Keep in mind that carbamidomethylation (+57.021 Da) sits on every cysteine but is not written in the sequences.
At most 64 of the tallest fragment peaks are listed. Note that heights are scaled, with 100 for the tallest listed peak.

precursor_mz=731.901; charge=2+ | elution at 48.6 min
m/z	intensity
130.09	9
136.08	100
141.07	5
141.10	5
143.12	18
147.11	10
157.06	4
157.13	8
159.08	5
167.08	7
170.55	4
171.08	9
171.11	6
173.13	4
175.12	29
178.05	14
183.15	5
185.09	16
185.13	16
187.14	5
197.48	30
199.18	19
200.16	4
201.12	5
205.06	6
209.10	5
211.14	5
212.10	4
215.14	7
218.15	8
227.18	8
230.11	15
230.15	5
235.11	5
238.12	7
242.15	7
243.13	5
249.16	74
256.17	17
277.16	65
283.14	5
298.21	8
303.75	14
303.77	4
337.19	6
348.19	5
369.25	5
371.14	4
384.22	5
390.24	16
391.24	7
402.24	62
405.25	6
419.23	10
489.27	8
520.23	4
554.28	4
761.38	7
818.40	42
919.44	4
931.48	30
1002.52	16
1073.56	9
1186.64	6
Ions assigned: 147.11 [y1 +K] | 218.15 [y2 +A] | 402.24 [y4 +PS] | 489.27 [y5 +S] | 761.38 [y8 +GNT] | 818.40 [y9 +G] | 931.48 [y10 +L] | 1002.52 [y11 +A] | 1073.56 [y12 +A] | 1186.64 [y13 +L] | 277.16 [b2 +YL] | 390.24 [b3 +L] | 130.09 [y1-17] | 201.12 [y2-17] | 384.22 [y4-18] | 249.16 [a2] | 141.07 [internal-SA-18] | 143.12 [internal-LG-28] | 157.13 [internal-LA-28] | 159.08 [internal-SA] | 167.08 [internal-SP-18] | 171.11 [internal-LG] | 185.09 [internal-SP] | 185.13 [internal-LA] | 199.18 [internal-LL-28] | 227.18 [internal-LL] | 242.15 [internal-ALG] | 256.17 [internal-LAA] | 298.21 [internal-LLA] | 369.25 [internal-LLAA] | 136.08 [imm. Y]
Assignment: YLLAALGGNTSPSAK
Match confidence: 99%
Alternative assignments: none found
Modifications: none; Monoisotopic mass: 1461.7827 Da; Bond coverage: 10 of 14; Neutral mass: 1461.787 Da; Termini: one end was not made by the enzyme; Order taken from the database: Y1-L2, G8-T10, P12-S13

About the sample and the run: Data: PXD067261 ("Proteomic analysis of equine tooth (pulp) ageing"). This sample is of Equus caballus origin. Experimental condition: material: dental pulp of cheek tooth; extract: guanidine hydrochloride extract. Proteins were subjected to digestion with trypsin. Analysis was carried out on Q Exactive HF.